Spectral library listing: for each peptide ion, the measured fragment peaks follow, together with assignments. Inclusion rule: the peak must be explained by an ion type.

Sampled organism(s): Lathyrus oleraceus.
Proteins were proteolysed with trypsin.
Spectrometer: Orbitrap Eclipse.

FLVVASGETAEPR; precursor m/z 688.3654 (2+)
120.081 17 immonium F
171.149 11 VV-CO internal
175.119 3 y1
185.165 3 LV-CO internal
199.144 6 VV internal
213.160 3 LV internal
233.165 61 a2
255.145 4 y2-NH3
261.160 66 b2
270.182 3 VVA internal
272.172 30 y2
312.229 2 LVV internal
360.229 32 b3
401.216 3 y3
459.297 4 b4
472.253 4 y4
530.334 2 b5
573.300 12 y5
679.358 3 p-H2O^2
702.344 6 y6
759.365 32 y7
828.388 2 y8-H2O
846.396 64 y8
899.424 5 y9-H2O
917.433 100 y9
998.490 3 y10-H2O
1016.500 78 y10
1097.559 1 y11-H2O
1115.569 35 y11
Confidence in the match: 99%